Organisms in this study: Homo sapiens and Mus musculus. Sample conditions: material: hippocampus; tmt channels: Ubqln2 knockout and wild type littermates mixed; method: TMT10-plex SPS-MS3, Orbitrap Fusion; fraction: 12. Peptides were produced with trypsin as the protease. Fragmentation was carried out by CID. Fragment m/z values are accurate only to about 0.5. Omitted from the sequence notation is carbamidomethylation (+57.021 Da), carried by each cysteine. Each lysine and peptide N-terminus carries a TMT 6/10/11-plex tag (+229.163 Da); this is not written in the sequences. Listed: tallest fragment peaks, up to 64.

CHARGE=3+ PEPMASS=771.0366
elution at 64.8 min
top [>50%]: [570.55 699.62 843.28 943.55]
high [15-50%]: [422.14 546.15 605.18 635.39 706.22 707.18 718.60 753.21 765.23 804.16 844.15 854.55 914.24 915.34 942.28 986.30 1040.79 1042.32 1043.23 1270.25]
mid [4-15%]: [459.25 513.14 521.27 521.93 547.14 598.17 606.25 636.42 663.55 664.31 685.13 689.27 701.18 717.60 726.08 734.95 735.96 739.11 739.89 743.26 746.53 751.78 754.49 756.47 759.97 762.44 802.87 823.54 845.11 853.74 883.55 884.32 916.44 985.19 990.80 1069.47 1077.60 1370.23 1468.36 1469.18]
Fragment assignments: y(5) at 459.25; y(6) +S at 546.15; y(7) +C at 706.22; y(8) +H at 843.28; y(8)^2 at 422.14; y(9) +V at 942.28; y(10)^2 +V at 521.27; y(12)^2 +PM at 635.39; y(13)^2 +G at 663.55; y(14)^2 +A at 699.62; y(17)^2 +PPD at 853.74; b(3) +TCN at 605.18; b(6) +PPD at 914.24; b(7) +A at 985.19; b(8) +G at 1042.32; b(12)^2 at 734.95; b(14)^2 +HC at 883.55; b(18)^2 at 1040.79; b(19)^2 +G at 1069.47; y(7)-NH3 at 689.27; b(11)^2 or b(4)-NH3 at 685.13; precursor-H2O^3 at 765.23; b(3) 13C at 606.25; y(7) 13C at 707.18; y(8) 13C at 844.15; b(8) 13C at 1043.23
Match: TCNPPDAGPMVVHCSAGVGR
Confidence: 0.99
Not ruled out: n/a
Modified residues: only the fixed ones | Molecular formula: C92[13C]4H156N29[15N]O30S3 | Error: +0.4 ppm | Intensity explained: 57% | Bonds covered: 12 of 19 | Neutral mass: 2310.088 Da | Order not fixed by the main ion series: T1-N3, P4-D6, P9-M10, A16-V18